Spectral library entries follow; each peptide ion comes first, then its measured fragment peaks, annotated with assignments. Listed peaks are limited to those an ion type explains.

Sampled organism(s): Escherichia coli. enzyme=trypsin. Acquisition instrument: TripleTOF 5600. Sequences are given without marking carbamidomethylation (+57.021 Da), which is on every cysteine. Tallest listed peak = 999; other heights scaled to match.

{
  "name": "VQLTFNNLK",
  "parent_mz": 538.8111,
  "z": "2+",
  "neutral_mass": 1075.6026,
  "moz": [86.0954, 120.0806, 147.1114, 200.1427, 211.1057, 228.1324, 260.1973, 341.2260, 374.2389, 442.2728, 477.2113, 480.2718, 488.2816, 489.2784, 530.3015, 618.3384, 635.3600, 685.3722, 736.4059, 831.4709, 832.4544, 849.4977, 960.5350, 977.5481],
  "abundance": [44, 34, 34, 39, 123, 484, 49, 78, 51, 20, 23, 83, 141, 32, 23, 34, 152, 24, 405, 44, 35, 999, 44, 44],
  "assignment": ["imm. L/I", "imm. F", "y1", "a2", "b2-NH3", "b2", "y2", "b3", "y3", "b4", "internal TFNN", "y8-H2O++", "y4", "y8++", "precursor-NH3++", "y5-NH3", "y5", "b6-H2O", "y6", "y7-H2O", "y7-NH3", "y7", "y8-NH3", "y8"]
}
Probability correct: 99%

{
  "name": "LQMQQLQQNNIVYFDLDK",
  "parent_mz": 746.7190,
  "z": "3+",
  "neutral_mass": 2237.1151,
  "moz": [86.0938, 242.1508, 388.1652, 426.1635, 490.2628, 501.2436, 629.3070, 725.3784, 742.3975, 800.3905, 870.4637, 899.4438, 924.4559, 998.5032, 1012.5448, 1223.6157, 1240.6111, 1351.6680],
  "abundance": [240, 600, 323, 320, 280, 241, 440, 160, 280, 999, 171, 650, 131, 120, 280, 160, 160, 160],
  "assignment": ["imm. L/I", "b2", "internal QMQ", "internal YFD", "internal NIVY", "b4", "b5", "b6-NH3", "b6", "y6", "b7", "y7", "y15-H2O++", "b8", "y8", "y10-NH3", "y10", "y11-NH3"]
}
Probability correct: 99%